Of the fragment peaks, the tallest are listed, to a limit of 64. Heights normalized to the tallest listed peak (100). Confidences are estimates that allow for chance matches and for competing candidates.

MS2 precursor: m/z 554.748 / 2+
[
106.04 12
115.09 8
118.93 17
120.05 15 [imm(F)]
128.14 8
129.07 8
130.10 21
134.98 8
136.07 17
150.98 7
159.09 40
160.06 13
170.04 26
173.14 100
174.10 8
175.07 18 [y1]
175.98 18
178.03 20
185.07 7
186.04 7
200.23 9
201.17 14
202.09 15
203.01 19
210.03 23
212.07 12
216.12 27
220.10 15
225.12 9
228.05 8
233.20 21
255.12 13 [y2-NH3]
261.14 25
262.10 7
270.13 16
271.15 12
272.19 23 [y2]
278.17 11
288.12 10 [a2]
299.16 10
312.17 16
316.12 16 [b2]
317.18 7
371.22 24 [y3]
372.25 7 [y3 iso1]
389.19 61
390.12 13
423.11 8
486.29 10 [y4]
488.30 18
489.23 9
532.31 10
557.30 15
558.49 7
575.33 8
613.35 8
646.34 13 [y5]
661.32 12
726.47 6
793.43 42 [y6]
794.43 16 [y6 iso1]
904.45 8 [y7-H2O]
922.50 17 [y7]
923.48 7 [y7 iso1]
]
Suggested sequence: WEFC[+57.0215]DVPR (prob. 99%)
Modifications: carbamidomethylation on C4 | Elemental formula: C50H69N13O14S | Theoretical neutral mass: 1107.4808 Da | Explained intensity: 23% | Cleavages seen: 7 of 7 | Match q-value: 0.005

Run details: Digestion was done with trypsin. Peptides were fragmented with HCD. Fragment masses are of low resolution, good to about 0.5 m/z.